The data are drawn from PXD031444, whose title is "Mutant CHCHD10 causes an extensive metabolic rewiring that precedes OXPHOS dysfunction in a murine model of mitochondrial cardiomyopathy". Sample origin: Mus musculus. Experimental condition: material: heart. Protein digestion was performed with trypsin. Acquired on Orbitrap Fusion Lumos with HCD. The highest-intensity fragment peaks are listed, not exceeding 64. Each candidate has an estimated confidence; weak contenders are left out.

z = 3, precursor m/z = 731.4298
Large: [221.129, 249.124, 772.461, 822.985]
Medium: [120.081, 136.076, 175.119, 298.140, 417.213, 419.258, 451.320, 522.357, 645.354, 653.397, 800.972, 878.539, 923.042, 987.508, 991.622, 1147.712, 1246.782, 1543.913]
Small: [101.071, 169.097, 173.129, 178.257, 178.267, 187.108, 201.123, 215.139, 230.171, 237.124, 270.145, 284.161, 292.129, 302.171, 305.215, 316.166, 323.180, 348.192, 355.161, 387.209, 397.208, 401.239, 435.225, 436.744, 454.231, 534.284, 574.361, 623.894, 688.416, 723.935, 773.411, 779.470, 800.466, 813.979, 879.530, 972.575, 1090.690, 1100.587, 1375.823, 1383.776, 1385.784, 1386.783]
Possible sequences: {"TFVSITPAEVGVLVGK[+304.2071]DR": 0.99}
Molecular formula: C93[13C]7H167N23[15N]2O29
Calculated monoisotopic mass: 2191.2537 Da
Mass error: +6.3 ppm
Bonds covered: 14 of 17
From protein: Profilin-1 (Pfn1, P62962)
Position in protein: 39-56
Protein's organism: Mus musculus
Neutral mass: 2191.268 Da
Residues the ladder does not order: T1-F2, G15-D17
Fragment assignments: Imm-F (120.081), int PA (169.097), int SI-28 (173.129), y1 (175.119), int VS (187.108), int SI (201.123), int IT (215.139), a2 (221.129), b2 (249.124), int TPA (270.145), int SIT-18 (284.161), int PAE (298.140), int SIT (302.171), whole tag (305.215), b3 (348.192), int PAEV (397.208), int VSIT (401.239), b4-18 (417.213), b4 (435.225), int PAEVG (454.231), y8^2+ (574.361), y9^2+ (623.894), y10^2+ (688.416), y11^2+ (723.935), y12^2+ (772.461), y4 (779.470), y13-18^2+ (813.979), y13^2+ (822.985), y5 (878.539), y14^2+ (879.530), y15^2+ (923.042), y16^2+ (972.575), y6 (991.622), y7 (1090.690), y8 (1147.712), y9 (1246.782), y10 (1375.823), y12 (1543.913)